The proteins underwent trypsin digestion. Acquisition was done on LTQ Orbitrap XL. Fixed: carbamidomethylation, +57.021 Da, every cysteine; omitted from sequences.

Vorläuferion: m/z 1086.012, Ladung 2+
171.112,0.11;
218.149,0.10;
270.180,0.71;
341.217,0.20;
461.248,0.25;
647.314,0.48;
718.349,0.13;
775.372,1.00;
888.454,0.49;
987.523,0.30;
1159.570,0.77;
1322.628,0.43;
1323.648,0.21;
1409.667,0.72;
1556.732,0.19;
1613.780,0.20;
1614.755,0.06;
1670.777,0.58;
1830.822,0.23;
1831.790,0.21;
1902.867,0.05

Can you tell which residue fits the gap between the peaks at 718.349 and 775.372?
Observed 57.023, residue mass 57.021, matched to glycine (G).

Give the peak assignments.
218.15 = y2 | 461.25 = y4 | 647.31 = y6 | 718.35 = y7 | 775.37 = y8 | 888.45 = y9 | 987.52 = y10 | 1159.57 = y12 | 1322.63 = y13 | 1409.67 = y14 | 1556.73 = y15 | 1670.78 = y17 | 171.11 = b2 | 270.18 = b3 | 341.22 = b4

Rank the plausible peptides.
GLVACGGFSYGDVLGAGEGWAK (high, 99%)